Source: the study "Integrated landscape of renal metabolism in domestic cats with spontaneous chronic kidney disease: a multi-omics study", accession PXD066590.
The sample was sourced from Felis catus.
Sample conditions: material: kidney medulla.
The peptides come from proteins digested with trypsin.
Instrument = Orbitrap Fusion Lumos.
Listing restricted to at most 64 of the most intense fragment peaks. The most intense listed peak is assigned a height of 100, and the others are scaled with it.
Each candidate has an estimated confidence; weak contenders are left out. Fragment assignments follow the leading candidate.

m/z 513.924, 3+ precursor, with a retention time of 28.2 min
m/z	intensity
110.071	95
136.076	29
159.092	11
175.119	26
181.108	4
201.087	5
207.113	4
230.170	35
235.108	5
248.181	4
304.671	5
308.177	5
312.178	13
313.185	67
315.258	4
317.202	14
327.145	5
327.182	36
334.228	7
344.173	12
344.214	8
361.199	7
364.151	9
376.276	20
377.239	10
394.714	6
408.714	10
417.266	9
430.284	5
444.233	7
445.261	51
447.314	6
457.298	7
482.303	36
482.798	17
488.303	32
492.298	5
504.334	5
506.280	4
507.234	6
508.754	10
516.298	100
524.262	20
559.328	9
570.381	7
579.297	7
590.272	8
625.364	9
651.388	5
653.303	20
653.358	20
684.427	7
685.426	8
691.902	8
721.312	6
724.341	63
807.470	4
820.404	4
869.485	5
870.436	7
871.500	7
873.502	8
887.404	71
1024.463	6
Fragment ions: 175.119 y1, 361.199 y2, 524.262 y3, 653.303 y4, 724.341 y5, 887.404 y6, 1024.463 y7, 317.202 b1, 445.261 b2, 516.298 b3, 653.358 b4, 327.182 b4++, 408.714 b5++, 444.233 b6++, 508.754 b7++, 344.173 y2-NH3, 507.234 y3-NH3, 870.436 b6-NH3, 417.266 a2, 488.303 a3, 625.364 a4, 201.087 internal AE, 207.113 internal YA-CO, 235.108 internal YA, 364.151 internal YAE, 110.071 imm(H), 136.076 imm(Y), 159.092 imm(W), 230.170 cleaved tag
Top candidate: [+229.1629]-SQAHYAEYWR
How sure: firm, 99%
Formula: C68[13C]4H99N18[15N]O19; Share of listed intensity explained: 68%; Cleavages seen: 9 of 9; Protein: Enoyl-CoA delta isomerase 1 (ECI1, A0ABI7WFY7); Residues: 247-256; Organism: Felis catus; Precursor neutral mass: 1538.750 Da